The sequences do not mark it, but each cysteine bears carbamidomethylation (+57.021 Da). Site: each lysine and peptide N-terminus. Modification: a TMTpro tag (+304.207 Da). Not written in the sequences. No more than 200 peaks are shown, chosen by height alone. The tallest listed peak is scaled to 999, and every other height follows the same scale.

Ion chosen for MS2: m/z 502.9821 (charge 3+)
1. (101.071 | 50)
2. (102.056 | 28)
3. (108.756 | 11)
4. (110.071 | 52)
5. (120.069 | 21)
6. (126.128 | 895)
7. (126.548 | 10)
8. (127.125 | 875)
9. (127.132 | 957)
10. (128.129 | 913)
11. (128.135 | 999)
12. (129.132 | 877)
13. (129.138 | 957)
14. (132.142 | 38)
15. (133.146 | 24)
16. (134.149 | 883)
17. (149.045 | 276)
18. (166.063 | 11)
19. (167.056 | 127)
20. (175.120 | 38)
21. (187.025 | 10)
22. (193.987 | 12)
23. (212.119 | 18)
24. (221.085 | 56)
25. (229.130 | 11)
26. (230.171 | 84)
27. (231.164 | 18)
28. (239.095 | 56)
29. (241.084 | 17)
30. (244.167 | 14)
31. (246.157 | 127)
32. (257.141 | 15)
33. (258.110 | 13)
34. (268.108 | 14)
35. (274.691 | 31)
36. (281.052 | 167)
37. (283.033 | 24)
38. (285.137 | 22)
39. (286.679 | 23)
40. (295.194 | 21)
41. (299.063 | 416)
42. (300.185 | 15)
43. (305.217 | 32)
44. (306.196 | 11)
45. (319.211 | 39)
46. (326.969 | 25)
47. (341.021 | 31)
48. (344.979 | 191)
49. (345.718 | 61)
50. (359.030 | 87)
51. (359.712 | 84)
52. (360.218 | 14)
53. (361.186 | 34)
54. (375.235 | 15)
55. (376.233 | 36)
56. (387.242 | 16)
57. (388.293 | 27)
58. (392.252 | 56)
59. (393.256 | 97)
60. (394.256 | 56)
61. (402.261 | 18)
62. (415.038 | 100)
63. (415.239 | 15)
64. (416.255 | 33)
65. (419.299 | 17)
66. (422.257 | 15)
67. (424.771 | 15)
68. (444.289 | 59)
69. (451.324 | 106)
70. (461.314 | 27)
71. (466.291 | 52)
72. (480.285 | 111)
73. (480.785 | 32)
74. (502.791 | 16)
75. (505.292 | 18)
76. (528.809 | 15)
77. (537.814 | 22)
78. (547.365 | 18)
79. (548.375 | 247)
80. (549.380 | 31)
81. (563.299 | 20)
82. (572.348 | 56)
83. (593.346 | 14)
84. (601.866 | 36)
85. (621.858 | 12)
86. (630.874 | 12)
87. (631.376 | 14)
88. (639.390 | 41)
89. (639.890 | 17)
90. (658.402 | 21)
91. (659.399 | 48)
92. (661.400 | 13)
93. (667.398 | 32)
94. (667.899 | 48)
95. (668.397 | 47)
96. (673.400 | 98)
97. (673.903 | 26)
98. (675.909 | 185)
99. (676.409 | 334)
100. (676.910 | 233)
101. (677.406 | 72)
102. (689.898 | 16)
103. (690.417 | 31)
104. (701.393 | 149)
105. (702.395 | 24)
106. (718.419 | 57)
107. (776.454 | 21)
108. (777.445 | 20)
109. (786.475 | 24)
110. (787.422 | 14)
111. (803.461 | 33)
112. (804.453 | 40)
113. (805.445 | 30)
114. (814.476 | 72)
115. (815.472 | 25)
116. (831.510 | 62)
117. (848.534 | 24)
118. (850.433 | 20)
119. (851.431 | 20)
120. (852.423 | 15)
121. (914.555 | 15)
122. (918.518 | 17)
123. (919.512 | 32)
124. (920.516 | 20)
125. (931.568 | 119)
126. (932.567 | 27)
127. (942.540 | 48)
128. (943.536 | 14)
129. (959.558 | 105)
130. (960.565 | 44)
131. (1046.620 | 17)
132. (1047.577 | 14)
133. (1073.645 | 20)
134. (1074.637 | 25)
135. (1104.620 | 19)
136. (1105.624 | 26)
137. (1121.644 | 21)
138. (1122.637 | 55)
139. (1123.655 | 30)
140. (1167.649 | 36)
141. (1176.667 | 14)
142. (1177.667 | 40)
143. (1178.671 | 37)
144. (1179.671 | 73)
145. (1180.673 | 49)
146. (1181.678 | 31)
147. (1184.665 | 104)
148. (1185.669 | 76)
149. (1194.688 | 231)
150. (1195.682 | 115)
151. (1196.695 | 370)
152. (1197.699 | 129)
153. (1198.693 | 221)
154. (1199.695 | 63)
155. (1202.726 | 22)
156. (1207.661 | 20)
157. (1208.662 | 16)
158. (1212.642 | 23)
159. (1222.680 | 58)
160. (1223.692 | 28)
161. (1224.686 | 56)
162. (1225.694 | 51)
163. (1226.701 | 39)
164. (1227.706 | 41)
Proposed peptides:
1. RQELQPK (99%)
Modified residues: only the fixed ones
Formula: C54[13C]14H117N15[15N]4O18
Monoisotopic mass: 1505.9175 Da
Precursor error: +4.6 ppm
Bond coverage: 6 of 6
Protein: Tubulin-specific chaperone C (Tbcc, Q8VCN9)
Protein positions: 127-133
Taxon: Mus musculus
Precursor neutral mass: 1505.924 Da
Peak identities:
101.071	imm. Q
102.056	imm. E
126.128	tag reporter
127.125	tag reporter
127.132	tag reporter
128.129	tag reporter
128.135	tag reporter
129.132	tag reporter
129.138	tag reporter
132.142	tag reporter
133.146	tag reporter
134.149	tag reporter
231.164	b1++
274.691	y2++
286.679	b2-NH3++
295.194	b2++
305.217	cleaved tag
359.712	b3++
360.218	b3++ M+1
416.255	b4++
451.324	y1
461.314	b1
480.285	b5++
480.785	b5++ M+1
528.809	b6++
548.375	y2
549.380	y2 M+1
572.348	b2-NH3
659.399	y3-NH3
690.417	a3
701.393	b3-NH3
702.395	b3-NH3 M+1
718.419	b3
814.476	b4-NH3
815.472	b4-NH3 M+1
831.510	b4
931.568	a5
932.567	a5 M+1
942.540	b5-NH3
943.536	b5-NH3 M+1
959.558	b5
960.565	b5 M+1
1046.620	y6

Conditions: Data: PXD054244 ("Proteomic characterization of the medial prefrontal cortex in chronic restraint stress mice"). The biological material was derived from Mus musculus. Sample details: material: medial prefrontal cortex. The peptides come from proteins digested with trypsin. Acquired on Orbitrap Fusion Lumos.